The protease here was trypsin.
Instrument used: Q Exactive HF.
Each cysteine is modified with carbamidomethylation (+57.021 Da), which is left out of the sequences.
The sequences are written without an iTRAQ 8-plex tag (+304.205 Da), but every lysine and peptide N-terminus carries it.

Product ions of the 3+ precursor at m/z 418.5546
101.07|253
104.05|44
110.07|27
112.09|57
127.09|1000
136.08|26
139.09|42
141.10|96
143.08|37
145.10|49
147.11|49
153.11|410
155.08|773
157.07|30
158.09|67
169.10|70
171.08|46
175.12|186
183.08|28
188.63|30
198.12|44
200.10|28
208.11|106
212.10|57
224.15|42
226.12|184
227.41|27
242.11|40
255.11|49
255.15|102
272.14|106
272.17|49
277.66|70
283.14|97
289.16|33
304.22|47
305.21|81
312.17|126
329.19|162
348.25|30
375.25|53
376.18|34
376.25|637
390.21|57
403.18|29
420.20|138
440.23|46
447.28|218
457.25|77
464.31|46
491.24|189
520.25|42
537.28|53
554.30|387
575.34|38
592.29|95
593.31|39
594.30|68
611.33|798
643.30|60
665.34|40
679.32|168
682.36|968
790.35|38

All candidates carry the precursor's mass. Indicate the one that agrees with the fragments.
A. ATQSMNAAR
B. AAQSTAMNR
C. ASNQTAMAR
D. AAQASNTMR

B fits best. A count of matched b and y ions gives 2 for A, 9 for B, 2 for C and 5 for D.

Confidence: 99%
Assignments: immonium Q (101.07) | immonium M (104.05) | immonium R-NH3 (112.09) | y(1)-NH3 (158.09) | y(1) (175.12) | y(2)-NH3 (272.14) | y(2) (289.16) | a(1) (348.25) | b(1) (376.25) | y(3)-NH3 (403.18) | y(3) (420.20) | b(2) (447.28) | y(4) (491.24) | b(3) (575.34) | y(5) (592.29) | y(6) (679.32) | y(7)-NH3 (790.35)